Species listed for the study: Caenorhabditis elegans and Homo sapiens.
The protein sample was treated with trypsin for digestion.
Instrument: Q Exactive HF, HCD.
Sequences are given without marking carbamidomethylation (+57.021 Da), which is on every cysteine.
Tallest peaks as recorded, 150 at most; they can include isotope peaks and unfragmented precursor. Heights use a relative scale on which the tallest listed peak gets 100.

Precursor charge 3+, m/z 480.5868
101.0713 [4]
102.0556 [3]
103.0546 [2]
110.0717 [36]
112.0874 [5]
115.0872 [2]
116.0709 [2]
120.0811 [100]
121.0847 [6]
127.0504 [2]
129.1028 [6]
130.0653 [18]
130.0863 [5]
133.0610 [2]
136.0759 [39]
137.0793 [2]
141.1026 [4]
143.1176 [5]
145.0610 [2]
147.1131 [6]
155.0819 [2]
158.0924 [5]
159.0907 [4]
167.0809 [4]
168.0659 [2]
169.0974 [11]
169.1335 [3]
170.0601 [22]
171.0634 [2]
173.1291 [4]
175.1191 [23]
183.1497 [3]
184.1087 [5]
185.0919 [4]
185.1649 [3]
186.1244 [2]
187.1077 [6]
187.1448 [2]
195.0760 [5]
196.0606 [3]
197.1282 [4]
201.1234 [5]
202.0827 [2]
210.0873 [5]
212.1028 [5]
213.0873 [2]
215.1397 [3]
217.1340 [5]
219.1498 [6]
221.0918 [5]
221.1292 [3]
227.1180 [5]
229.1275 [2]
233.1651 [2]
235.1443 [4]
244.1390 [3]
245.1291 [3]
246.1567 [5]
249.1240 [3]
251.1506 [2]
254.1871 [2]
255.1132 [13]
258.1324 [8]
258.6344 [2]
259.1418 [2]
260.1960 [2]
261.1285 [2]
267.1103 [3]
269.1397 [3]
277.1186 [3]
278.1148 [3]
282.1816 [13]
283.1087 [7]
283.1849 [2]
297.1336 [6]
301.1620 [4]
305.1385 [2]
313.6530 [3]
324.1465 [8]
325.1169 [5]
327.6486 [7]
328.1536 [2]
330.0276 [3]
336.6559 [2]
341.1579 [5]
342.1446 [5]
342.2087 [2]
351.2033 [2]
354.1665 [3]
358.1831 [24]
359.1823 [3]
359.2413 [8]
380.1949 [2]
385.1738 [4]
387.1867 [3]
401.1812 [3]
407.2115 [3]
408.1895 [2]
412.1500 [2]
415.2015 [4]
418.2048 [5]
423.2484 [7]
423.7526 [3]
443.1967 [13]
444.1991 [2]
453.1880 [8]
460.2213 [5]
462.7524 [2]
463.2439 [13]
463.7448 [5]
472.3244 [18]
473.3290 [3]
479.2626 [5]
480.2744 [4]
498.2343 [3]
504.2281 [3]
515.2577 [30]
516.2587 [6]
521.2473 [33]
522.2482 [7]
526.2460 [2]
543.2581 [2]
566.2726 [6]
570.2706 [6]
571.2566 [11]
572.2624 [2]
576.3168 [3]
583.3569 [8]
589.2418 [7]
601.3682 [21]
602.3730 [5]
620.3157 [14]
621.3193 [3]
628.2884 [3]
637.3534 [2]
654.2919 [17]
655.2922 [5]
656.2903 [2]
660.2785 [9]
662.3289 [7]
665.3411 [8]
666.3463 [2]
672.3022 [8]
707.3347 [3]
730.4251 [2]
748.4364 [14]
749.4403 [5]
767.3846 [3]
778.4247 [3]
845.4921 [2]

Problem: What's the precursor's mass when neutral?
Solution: The neutral mass is 1438.739 Da, from (m/z − 1.00728) × 3.

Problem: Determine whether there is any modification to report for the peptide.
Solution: None to report.

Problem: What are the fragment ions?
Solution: E immonium at 102.0556 | H immonium at 110.0717 | R-NH3 immonium at 112.0874 | F immonium at 120.0811 | F immonium iso1 at 121.0847 | y1-NH3 at 158.0924 | W immonium at 159.0907 | y1 at 175.1191 | y4-H2O^2 at 249.1240 | y4^2 at 258.1324 | y4^2 iso1 at 258.6344 | b2 at 324.1465 | HEL internal at 380.1949 | y3-NH3 at 401.1812 | y3 at 418.2048 | b3 at 453.1880 | HELV internal at 479.2626 | y4-NH3 at 498.2343 | y4 at 515.2577 | y4 iso1 at 516.2587 | b4 at 566.2726 | y5 at 662.3289 | b5 at 665.3411 | b5 iso1 at 666.3463 | b6 at 778.4247

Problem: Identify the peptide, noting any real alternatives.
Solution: WHELVIFPNER, probability 99%

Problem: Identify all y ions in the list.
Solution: y1, y3, y4 and y5.

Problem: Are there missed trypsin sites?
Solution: None.

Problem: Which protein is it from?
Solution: Dipeptidyl Peptidase Four (IV) family (dpf-3, H2KZK7, Caenorhabditis elegans), residues 882 to 892.